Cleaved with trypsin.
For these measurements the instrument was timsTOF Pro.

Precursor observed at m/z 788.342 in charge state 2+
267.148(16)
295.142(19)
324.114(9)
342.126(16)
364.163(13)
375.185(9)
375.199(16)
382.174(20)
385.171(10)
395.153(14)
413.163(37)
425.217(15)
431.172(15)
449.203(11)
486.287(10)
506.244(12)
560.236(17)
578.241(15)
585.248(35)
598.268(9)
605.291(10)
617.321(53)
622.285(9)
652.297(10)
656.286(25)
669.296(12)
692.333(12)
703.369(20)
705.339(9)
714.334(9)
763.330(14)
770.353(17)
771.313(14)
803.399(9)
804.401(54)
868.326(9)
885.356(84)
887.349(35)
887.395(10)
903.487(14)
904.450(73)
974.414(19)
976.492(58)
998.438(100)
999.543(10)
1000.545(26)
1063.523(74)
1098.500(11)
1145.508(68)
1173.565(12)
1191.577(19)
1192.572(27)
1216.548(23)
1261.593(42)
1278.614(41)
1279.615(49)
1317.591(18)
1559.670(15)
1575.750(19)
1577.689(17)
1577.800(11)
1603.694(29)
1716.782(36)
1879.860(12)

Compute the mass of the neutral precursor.
Applying (m/z − 1.00728) × 2 yields 1574.669 Da.

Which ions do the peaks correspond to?
425.22 -> y3 | 585.25 -> y4 | 656.29 -> y5 | 771.31 -> y6 | 885.36 -> y7 | 998.44 -> y8 | 1145.51 -> y9 | 1216.55 -> y10 | 1317.59 -> y11 | 431.17 -> b4 | 578.24 -> b5 | 868.33 -> y7-NH3 | 342.13 -> b3-H2O | 413.16 -> b4-H2O | 560.24 -> b5-H2O | 974.41 -> b9-NH3 | 375.20 -> int FIN | 449.20 -> int ETAF

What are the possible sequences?
EETAFINDAC[+57.0215]FMK, 0.99

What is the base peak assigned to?
Identity of m/z 998.438: y8 - the last 8 residues (INDACFMK), charge 1+.

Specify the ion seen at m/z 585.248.
m/z 585.248 is y4: the last 4 residues (CFMK), charge 1+.

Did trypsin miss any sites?
None.